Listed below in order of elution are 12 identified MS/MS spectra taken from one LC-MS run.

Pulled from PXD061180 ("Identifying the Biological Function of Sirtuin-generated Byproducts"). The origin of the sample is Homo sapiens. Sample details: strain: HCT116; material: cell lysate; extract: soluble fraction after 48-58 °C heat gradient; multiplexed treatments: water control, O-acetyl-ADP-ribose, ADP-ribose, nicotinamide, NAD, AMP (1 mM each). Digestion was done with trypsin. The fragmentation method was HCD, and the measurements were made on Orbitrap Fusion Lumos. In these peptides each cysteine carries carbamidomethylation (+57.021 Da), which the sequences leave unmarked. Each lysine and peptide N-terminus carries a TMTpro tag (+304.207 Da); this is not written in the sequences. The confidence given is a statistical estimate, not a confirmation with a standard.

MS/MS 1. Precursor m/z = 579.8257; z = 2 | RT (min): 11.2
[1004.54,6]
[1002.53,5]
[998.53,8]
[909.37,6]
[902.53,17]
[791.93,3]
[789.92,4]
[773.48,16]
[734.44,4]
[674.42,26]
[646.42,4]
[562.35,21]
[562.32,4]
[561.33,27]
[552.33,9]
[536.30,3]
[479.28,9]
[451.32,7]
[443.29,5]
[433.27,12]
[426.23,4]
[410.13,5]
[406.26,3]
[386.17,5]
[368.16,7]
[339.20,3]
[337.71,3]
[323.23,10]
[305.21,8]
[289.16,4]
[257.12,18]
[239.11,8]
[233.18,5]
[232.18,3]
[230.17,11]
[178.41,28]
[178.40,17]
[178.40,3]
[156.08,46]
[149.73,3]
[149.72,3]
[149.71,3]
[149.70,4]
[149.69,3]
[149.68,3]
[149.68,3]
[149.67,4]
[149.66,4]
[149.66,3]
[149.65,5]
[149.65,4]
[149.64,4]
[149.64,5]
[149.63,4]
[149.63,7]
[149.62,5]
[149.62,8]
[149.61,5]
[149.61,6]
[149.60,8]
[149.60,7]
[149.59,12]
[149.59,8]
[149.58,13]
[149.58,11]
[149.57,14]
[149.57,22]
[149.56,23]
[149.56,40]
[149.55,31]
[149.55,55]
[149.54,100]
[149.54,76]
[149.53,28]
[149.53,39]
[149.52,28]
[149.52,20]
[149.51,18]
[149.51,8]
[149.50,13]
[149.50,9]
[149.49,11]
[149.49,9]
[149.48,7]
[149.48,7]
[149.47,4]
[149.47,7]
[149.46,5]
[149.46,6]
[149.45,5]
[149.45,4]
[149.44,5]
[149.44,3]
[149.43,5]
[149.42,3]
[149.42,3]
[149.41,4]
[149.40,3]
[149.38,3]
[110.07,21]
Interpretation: QQLVETH [98%]
Calculated mass: 1157.6365 Da; Intensity explained: 18%; Backbone bonds with an ion: 6 of 6; Neutral mass: 1157.637 Da
Annotation: 156.08 = y1, 257.12 = y2, 386.17 = y3, 433.27 = b1, 561.33 = b2, 674.42 = b3, 773.48 = b4, 902.53 = b5, 239.11 = y2-H2O, 368.16 = y3-H2O, 646.42 = a3, 110.07 = imm. H, 305.21 = intact tag

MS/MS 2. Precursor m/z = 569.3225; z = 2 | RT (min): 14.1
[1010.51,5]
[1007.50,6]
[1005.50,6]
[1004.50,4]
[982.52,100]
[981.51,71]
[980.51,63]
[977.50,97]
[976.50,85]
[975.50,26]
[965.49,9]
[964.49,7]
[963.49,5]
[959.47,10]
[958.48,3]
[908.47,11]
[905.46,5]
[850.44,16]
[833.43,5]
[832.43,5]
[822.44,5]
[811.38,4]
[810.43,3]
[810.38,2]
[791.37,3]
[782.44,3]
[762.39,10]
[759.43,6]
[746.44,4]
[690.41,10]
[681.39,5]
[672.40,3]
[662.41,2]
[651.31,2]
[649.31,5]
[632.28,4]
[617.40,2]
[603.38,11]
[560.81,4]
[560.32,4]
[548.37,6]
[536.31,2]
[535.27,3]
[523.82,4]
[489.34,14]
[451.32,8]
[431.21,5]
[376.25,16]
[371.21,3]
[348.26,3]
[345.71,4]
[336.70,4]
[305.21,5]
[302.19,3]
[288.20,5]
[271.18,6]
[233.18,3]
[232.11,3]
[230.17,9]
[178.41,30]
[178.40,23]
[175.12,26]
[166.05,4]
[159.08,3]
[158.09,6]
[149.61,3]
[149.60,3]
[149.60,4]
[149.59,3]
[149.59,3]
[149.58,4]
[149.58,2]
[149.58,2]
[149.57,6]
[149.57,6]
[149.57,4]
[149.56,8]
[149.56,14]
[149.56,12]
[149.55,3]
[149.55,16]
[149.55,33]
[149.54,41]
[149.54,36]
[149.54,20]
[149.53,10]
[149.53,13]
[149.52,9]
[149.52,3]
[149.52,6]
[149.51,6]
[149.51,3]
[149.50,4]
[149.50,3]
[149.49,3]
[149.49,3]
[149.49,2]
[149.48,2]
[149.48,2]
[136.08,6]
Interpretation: ALNSCLR [85%] or anything else [15%]
Calculated mass: 1136.6297 Da; Intensity explained: 15%; Backbone bonds with an ion: 6 of 6; Protein: Talin-1 (TLN1, Q9Y490); Neutral mass: 1136.630 Da
Annotation: 175.12 = y1, 288.20 = y2, 535.27 = y4, 649.31 = y5, 762.39 = y6, 376.25 = b1, 489.34 = b2, 603.38 = b3, 690.41 = b4, 850.44 = b5, 158.09 = y1-NH3, 271.18 = y2-NH3, 431.21 = y3-NH3, 632.28 = y5-NH3, 672.40 = b4-H2O, 832.43 = b5-H2O, 348.26 = a1, 662.41 = a4, 822.44 = a5, 560.32 = precursor-H2O^2+, 560.81 = precursor-NH3^2+, 305.21 = intact tag

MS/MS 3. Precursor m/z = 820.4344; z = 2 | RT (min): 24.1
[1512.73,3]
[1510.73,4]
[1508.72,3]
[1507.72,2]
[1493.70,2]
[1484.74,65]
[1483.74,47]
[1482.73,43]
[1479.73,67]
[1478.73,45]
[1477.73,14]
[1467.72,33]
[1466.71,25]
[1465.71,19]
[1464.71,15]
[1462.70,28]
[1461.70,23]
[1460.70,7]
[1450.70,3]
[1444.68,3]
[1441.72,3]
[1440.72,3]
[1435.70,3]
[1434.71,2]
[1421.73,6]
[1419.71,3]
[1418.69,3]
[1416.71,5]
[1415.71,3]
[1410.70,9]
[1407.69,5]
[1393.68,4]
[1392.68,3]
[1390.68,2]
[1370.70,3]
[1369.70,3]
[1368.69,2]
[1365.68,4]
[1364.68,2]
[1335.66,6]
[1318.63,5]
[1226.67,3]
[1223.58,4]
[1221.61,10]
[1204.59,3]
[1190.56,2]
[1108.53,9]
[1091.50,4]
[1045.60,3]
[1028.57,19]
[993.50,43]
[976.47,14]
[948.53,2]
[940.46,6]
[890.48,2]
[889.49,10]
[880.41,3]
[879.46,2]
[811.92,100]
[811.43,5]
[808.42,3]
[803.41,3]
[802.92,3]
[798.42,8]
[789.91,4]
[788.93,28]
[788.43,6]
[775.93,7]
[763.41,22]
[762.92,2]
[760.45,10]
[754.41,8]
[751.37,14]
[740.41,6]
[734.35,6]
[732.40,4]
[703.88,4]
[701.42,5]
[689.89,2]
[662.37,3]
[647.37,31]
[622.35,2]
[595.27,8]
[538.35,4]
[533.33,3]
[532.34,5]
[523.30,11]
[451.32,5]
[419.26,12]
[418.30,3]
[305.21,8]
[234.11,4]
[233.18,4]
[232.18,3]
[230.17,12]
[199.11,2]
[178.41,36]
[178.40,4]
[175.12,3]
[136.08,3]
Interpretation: NLDIERPTYTN [99%]
Calculated mass: 1638.8538 Da; Intensity explained: 33%; Backbone bonds with an ion: 9 of 10; Neutral mass: 1638.854 Da
Annotation: 234.11 = y2, 595.27 = y5, 751.37 = y6, 880.41 = y7, 993.50 = y8, 1108.53 = y9, 1221.61 = y10, 419.26 = b1, 532.34 = b2, 647.37 = b3, 760.45 = b4, 889.49 = b5, 1045.60 = b6, 523.30 = b6^2+, 622.35 = b8^2+, 703.88 = b9^2+, 754.41 = b10^2+, 734.35 = y6-NH3, 976.47 = y8-NH3, 1091.50 = y9-NH3, 1204.59 = y10-NH3, 1028.57 = b6-NH3, 1226.67 = b8-NH3, 811.43 = precursor-H2O^2+, 811.92 = precursor-NH3^2+, 136.08 = imm. Y, 305.21 = intact tag

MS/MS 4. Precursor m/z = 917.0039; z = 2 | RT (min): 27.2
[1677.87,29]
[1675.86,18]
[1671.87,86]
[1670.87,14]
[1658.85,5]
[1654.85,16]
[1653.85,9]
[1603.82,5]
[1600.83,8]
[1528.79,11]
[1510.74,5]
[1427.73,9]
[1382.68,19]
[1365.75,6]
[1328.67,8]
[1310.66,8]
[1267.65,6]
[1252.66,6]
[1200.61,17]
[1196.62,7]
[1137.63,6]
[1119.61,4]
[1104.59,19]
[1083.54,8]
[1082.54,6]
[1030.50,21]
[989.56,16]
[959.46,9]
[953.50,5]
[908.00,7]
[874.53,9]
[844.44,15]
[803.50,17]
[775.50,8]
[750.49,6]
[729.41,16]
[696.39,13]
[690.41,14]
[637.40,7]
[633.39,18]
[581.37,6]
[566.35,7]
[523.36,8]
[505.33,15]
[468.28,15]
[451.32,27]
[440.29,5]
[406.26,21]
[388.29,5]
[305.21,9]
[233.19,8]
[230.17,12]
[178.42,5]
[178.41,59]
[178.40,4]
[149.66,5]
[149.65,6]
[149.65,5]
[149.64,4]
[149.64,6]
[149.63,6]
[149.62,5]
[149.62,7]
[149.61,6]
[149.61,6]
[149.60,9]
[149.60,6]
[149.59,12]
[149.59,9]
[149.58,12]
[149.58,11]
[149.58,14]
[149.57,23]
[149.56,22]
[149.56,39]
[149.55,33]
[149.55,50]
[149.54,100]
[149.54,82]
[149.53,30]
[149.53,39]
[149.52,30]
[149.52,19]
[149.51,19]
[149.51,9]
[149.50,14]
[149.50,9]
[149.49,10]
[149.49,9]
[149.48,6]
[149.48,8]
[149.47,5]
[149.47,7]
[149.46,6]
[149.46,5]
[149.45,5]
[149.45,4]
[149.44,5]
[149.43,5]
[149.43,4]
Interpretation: TVQGIADDYDK [90%]
Calculated mass: 1831.9813 Da; Intensity explained: 22%; Backbone bonds with an ion: 10 of 10; Neutral mass: 1831.993 Da
Annotation: 451.32 = y1, 566.35 = y2, 729.41 = y3, 844.44 = y4, 959.46 = y5, 1030.50 = y6, 1200.61 = y8, 1328.67 = y9, 1427.73 = y10, 406.26 = b1, 505.33 = b2, 633.39 = b3, 690.41 = b4, 803.50 = b5, 874.53 = b6, 989.56 = b7, 1104.59 = b8, 1267.65 = b9, 1382.68 = b10, 1310.66 = y9-H2O, 775.50 = a5, 908.00 = precursor-H2O^2+, 305.21 = intact tag

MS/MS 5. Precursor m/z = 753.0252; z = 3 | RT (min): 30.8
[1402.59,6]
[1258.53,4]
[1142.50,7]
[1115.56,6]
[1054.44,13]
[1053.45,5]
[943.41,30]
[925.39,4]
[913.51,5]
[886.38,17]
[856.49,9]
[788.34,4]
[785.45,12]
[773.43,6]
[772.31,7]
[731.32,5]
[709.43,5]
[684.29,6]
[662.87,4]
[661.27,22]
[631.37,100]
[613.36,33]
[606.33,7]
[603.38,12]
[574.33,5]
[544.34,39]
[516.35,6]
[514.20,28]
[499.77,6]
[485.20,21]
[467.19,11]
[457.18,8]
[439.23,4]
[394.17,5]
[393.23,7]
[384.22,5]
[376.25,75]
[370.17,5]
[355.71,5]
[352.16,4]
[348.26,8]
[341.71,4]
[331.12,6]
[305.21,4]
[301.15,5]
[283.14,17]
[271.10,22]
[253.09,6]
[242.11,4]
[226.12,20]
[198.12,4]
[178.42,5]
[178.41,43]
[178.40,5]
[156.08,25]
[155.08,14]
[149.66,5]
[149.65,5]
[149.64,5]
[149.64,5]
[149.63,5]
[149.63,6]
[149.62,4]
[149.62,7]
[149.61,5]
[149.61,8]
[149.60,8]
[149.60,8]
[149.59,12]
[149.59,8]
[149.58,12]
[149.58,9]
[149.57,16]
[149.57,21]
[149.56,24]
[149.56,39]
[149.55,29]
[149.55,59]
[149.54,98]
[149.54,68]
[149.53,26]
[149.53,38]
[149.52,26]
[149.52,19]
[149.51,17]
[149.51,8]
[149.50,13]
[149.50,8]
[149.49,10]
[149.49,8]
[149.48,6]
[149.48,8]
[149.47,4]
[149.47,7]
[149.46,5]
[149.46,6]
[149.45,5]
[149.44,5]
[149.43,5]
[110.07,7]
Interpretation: APASPGAGSDAQGPQFGWDH [99%]
Calculated mass: 2256.0520 Da; Intensity explained: 41%; Backbone bonds with an ion: 14 of 19; Protein: DDB1- and CUL4-associated factor 12 (DCAF12, Q5T6F0); Neutral mass: 2256.054 Da
Annotation: 156.08 = y1, 271.10 = y2, 457.18 = y3, 514.20 = y4, 661.27 = y5, 886.38 = y7, 943.41 = y8, 1142.50 = y10, 376.25 = b1, 544.34 = b3, 631.37 = b4, 785.45 = b6, 856.49 = b7, 913.51 = b8, 1115.56 = b10, 253.09 = y2-H2O, 772.31 = y6-NH3, 925.39 = y8-H2O, 1053.45 = y9-H2O, 1054.44 = y9-NH3, 613.36 = b4-H2O, 348.26 = a1, 516.35 = a3, 603.38 = a4, 226.12 = internal PGA, 242.11 = internal SPG, 283.14 = internal QGP, 331.12 = internal AGSD, 370.17 = internal PGAGS, 485.20 = internal PGAGSD, 731.32 = internal PQFGWD, 110.07 = imm. H, 305.21 = intact tag

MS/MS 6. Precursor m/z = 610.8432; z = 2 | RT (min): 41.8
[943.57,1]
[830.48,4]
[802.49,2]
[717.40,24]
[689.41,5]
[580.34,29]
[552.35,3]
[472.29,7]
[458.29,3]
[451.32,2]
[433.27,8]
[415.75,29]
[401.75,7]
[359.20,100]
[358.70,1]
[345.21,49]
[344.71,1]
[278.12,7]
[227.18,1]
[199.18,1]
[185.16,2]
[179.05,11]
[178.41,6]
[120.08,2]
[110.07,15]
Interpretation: QFHIIVC [99%]
Calculated mass: 1219.6708 Da; Intensity explained: 46%; Backbone bonds with an ion: 6 of 6; Protein: NEDD8-activating enzyme E1 catalytic subunit (UBA3, Q8TBC4); Neutral mass: 1219.672 Da
Annotation: 179.05 = y1, 278.12 = y2, 433.27 = b1, 580.34 = b2, 717.40 = b3, 830.48 = b4, 415.75 = b4^2+, 943.57 = b5, 472.29 = b5^2+, 552.35 = a2, 689.41 = a3, 802.49 = a4, 199.18 = internal II-CO, 227.18 = internal II, 110.07 = imm. H, 120.08 = imm. F

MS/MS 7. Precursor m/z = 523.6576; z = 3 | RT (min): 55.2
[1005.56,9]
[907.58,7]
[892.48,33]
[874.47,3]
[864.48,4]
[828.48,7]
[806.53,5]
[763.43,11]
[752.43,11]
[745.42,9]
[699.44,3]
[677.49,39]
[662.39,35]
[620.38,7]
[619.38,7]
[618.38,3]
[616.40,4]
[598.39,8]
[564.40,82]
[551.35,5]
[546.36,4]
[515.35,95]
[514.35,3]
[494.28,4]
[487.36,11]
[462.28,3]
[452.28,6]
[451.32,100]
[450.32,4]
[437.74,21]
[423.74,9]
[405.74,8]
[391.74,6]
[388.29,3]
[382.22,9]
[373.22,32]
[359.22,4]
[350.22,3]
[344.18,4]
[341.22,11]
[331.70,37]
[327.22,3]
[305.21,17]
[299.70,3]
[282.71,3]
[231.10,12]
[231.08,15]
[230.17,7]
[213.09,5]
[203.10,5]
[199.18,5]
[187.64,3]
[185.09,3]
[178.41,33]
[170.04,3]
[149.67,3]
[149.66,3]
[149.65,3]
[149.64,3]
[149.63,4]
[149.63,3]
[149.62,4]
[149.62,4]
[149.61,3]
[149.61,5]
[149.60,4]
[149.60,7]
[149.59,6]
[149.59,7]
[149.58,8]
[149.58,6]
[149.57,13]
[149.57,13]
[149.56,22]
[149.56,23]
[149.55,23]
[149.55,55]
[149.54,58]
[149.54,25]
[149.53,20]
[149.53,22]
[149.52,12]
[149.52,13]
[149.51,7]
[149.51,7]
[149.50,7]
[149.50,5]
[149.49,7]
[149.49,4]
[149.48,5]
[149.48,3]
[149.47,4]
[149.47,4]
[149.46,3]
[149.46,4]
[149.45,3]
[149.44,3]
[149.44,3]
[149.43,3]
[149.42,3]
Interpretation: PLM(ox)TELLK [99%]
Calculated mass: 1567.9504 Da; Intensity explained: 39%; Backbone bonds with an ion: 6 of 7; Neutral mass: 1567.951 Da
Annotation: 451.32 = y1, 564.40 = y2, 282.71 = y2^2+, 677.49 = y3, 806.53 = y4, 907.58 = y5, 515.35 = b2, 662.39 = b3, 763.43 = b4, 892.48 = b5, 1005.56 = b6, 598.39 = b3-CH4SO, 699.44 = b4-CH4SO, 745.42 = b4-H2O, 828.48 = b5-CH4SO, 874.47 = b5-H2O, 487.36 = a2, 864.48 = a5, 344.18 = internal TEL, 305.21 = intact tag

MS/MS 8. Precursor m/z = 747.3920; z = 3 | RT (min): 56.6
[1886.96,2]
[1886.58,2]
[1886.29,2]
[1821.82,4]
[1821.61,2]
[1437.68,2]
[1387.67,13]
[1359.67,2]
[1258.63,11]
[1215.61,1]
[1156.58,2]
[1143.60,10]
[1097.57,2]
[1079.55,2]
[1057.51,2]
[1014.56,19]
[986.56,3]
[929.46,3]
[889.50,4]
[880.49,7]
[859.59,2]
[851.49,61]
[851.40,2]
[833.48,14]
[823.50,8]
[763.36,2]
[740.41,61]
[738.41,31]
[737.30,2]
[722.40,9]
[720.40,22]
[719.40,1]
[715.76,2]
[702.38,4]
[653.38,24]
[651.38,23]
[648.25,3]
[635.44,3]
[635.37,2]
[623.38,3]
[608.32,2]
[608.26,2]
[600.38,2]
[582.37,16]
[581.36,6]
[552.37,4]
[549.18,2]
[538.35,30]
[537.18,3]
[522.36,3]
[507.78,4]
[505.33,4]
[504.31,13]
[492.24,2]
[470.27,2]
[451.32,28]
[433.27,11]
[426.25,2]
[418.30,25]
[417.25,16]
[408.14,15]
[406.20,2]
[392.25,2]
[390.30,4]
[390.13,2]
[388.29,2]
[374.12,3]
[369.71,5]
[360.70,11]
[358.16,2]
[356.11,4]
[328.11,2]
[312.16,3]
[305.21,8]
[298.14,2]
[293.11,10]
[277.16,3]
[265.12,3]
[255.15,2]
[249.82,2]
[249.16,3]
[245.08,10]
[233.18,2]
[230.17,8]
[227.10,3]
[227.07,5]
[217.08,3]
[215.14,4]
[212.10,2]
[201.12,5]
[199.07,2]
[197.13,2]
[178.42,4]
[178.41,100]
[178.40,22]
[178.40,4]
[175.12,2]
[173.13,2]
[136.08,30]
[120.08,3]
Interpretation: QAFSLYEDEISDSK [99%]
Calculated mass: 2239.1505 Da; Intensity explained: 61%; Backbone bonds with an ion: 13 of 13; Protein: Vacuolar protein sorting-associated protein 35 (VPS35, Q96QK1); Neutral mass: 2239.154 Da
Annotation: 451.32 = y1, 538.35 = y2, 653.38 = y3, 740.41 = y4, 1097.57 = y7, 433.27 = b1, 504.31 = b2, 651.38 = b3, 738.41 = b4, 851.49 = b5, 1014.56 = b6, 1143.60 = b7, 1258.63 = b8, 1387.67 = b9, 635.37 = y3-H2O, 722.40 = y4-H2O, 1079.55 = y7-H2O, 720.40 = b4-H2O, 833.48 = b5-H2O, 623.38 = a3, 823.50 = a5, 986.56 = a6, 1359.67 = a9, 173.13 = internal SL-CO, 201.12 = internal SL, 217.08 = internal ED-CO, 227.07 = internal ED-H2O, 245.08 = internal ED, 249.16 = internal LY-CO, 265.12 = internal YE-CO, 277.16 = internal LY, 293.11 = internal YE, 356.11 = internal EDE-H2O, 358.16 = internal DEI, 374.12 = internal EDE, 390.13 = internal YED-H2O, 406.20 = internal LYE, 408.14 = internal YED, 537.18 = internal YEDE, 120.08 = imm. F, 136.08 = imm. Y, 305.21 = intact tag

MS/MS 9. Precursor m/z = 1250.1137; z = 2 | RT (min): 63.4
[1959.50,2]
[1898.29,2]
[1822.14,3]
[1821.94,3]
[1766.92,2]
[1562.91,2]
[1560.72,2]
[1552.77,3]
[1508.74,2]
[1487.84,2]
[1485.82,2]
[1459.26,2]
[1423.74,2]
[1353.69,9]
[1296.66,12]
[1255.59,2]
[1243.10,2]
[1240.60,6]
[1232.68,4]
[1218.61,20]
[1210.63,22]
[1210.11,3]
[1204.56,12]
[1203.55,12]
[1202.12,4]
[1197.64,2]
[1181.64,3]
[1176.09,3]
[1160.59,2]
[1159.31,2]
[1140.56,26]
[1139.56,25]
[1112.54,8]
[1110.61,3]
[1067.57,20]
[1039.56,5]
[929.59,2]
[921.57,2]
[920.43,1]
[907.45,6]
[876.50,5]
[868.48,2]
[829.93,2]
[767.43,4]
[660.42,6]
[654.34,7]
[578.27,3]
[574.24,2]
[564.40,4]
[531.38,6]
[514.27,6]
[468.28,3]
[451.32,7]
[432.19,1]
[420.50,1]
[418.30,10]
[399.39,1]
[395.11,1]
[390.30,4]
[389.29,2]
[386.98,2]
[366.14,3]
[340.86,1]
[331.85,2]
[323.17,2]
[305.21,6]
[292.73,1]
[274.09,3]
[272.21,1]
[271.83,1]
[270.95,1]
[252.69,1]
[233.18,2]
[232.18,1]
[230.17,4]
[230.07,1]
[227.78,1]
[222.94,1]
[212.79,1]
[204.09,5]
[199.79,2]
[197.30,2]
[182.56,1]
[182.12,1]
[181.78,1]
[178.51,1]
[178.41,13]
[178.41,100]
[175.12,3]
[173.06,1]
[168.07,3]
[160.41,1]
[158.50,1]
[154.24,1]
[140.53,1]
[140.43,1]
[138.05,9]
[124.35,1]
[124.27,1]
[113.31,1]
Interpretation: LLESEYAADPWVQDQM(ox)QR [90%]
Calculated mass: 2498.2072 Da; Intensity explained: 29%; Backbone bonds with an ion: 11 of 17; Protein: NudC domain-containing protein 2 (NUDCD2, Q8WVJ2); Neutral mass: 2498.213 Da
Annotation: 175.12 = y1, 578.27 = y4, 920.43 = y7, 1203.55 = y9, 418.30 = b1, 531.38 = b2, 660.42 = b3, 876.50 = b5, 1039.56 = b6, 1110.61 = b7, 1181.64 = b8, 1296.66 = b9, 514.27 = y4-CH4SO, 1139.56 = y9-CH4SO, 390.30 = a1, 305.21 = intact tag, 1140.56 = y9-CH4SO M+1, 1204.56 = y9 M+1

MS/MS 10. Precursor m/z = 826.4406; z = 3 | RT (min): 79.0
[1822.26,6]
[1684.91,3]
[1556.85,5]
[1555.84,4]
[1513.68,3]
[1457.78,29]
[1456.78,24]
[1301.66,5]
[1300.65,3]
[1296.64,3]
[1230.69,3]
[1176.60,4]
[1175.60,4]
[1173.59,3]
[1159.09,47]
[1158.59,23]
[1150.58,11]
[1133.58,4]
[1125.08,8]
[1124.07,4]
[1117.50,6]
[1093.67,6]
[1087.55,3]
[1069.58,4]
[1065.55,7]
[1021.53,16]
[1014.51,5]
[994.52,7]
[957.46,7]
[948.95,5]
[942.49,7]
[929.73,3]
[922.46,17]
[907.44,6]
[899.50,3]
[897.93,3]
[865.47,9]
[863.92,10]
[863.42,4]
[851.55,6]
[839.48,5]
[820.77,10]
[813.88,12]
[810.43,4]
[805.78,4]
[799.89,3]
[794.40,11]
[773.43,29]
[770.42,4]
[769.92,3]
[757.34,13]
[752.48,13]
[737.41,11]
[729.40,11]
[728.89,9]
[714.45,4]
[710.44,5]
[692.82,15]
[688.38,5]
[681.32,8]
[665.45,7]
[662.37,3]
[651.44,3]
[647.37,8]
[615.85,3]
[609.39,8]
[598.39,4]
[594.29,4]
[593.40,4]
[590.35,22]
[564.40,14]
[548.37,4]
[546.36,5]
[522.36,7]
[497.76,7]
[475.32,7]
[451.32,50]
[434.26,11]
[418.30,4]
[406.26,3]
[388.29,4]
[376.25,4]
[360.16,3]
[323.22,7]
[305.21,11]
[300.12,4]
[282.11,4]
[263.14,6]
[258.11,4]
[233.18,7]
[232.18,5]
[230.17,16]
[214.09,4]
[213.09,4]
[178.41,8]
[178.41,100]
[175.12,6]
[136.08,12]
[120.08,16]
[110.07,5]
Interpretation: ECSLQVPEDELVSTLK and a sodium ion in place of a proton (+21.982 Da), position not fixed by the fragments [90%]
Protein: Ubiquitin-like protein 4A (UBL4A, P11441); Neutral mass: 2476.300 Da
Annotation: 451.32 = y1, 564.40 = y2, 665.45 = y3, 752.48 = y4, 851.55 = y5, 1093.67 = y7, 1230.69 = y8, 615.85 = y8^2+, 1456.78 = y10, 728.89 = y10^2+, 1555.84 = y11, 434.26 = b1, 594.29 = b2, 681.32 = b3, 794.40 = b4, 922.46 = b5, 1021.53 = b6, 1513.68 = b10, 769.92 = y11-NH3^2+, 406.26 = a1, 820.77 = precursor-NH3^3+, 305.21 = intact tag, 729.40 = y10^2+ M+1, 770.42 = y11-NH3^2+ M+1, 1457.78 = y10 M+1, 1556.85 = y11 M+1

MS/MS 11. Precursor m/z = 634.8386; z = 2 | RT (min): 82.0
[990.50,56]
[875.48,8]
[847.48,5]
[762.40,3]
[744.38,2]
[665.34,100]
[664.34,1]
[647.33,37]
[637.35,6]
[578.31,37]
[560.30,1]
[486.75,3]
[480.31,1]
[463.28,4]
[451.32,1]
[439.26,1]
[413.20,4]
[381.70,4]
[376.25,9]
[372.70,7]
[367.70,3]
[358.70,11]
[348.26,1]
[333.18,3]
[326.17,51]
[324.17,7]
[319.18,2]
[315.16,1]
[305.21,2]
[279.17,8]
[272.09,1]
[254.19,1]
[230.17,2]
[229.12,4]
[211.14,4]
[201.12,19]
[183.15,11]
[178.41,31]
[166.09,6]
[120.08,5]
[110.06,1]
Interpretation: ASDSPIDLF [99%]
Calculated mass: 1267.6621 Da; Intensity explained: 82%; Backbone bonds with an ion: 8 of 8; Protein: Guanine deaminase (GDA, Q9Y2T3); Neutral mass: 1267.663 Da
Annotation: 166.09 = y1, 279.17 = y2, 376.25 = b1, 463.28 = b2, 578.31 = b3, 665.34 = b4, 762.40 = b5, 875.48 = b6, 990.50 = b7, 560.30 = b3-H2O, 647.33 = b4-H2O, 744.38 = b5-H2O, 348.26 = a1, 637.35 = a4, 847.48 = a6, 183.15 = internal PI-CO, 201.12 = internal ID-CO, 211.14 = internal PI, 229.12 = internal ID, 326.17 = internal PID, 413.20 = internal DSPI, 439.26 = internal PIDL, 120.08 = imm. F, 305.21 = intact tag

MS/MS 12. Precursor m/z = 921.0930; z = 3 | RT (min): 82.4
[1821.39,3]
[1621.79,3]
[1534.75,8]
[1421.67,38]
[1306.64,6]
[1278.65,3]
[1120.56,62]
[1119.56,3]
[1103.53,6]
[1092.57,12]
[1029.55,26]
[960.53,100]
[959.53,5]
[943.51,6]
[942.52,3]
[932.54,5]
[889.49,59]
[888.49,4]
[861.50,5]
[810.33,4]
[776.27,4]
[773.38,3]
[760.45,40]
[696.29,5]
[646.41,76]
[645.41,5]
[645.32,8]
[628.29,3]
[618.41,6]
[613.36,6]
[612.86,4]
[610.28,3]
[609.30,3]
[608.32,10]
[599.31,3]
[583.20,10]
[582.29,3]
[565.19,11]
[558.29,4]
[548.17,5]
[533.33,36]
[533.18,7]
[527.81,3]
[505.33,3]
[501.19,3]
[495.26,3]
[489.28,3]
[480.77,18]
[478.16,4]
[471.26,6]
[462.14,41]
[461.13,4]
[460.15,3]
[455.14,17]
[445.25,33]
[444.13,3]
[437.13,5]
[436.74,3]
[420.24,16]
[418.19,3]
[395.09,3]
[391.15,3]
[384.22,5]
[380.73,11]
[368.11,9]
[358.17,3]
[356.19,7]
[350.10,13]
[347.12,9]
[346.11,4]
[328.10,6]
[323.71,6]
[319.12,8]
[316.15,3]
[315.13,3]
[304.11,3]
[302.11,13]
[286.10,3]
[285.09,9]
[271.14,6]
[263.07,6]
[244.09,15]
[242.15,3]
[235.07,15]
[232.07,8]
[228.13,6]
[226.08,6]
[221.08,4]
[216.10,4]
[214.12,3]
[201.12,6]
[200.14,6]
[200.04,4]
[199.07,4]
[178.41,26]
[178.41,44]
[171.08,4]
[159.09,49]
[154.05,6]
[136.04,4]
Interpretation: DLINEACWDISSSGVNLQSM(ox)DS [99%]
Calculated mass: 2760.2543 Da; Intensity explained: 71%; Backbone bonds with an ion: 17 of 21; Protein: Proliferating cell nuclear antigen (PCNA, P12004); Neutral mass: 2760.257 Da
Annotation: 221.08 = y2, 368.11 = y3, 455.14 = y4, 583.20 = y5, 696.29 = y6, 810.33 = y7, 420.24 = b1, 533.33 = b2, 646.41 = b3, 760.45 = b4, 889.49 = b5, 960.53 = b6, 1120.56 = b7, 1306.64 = b8, 1421.67 = b9, 1534.75 = b10, 1621.79 = b11, 304.11 = y3-CH4SO, 350.10 = y3-H2O, 391.15 = y4-CH4SO, 437.13 = y4-H2O, 565.19 = y5-H2O, 942.52 = b6-H2O, 943.51 = b6-NH3, 1103.53 = b7-NH3, 505.33 = a2, 618.41 = a3, 861.50 = a5, 932.54 = a6, 1092.57 = a7, 1278.65 = a8, 200.14 = internal IN-CO, 201.12 = internal IS, 214.12 = internal VN, 216.10 = internal QS, 226.08 = internal NE-H2O, 228.13 = internal IN, 232.07 = internal AC, 235.07 = internal SM(ox), 242.15 = internal LQ, 244.09 = internal NE, 263.07 = internal M(ox)D, 271.14 = internal GVN, 302.11 = internal WD, 315.13 = internal NEA, 316.15 = internal DIS, 319.12 = internal SSSG, 347.12 = internal CW, 356.19 = internal NLQ, 358.17 = internal SGVN, 384.22 = internal GVNL, 462.14 = internal CWD, 478.16 = internal QSM(ox)D, 533.18 = internal ACWD, 159.09 = imm. W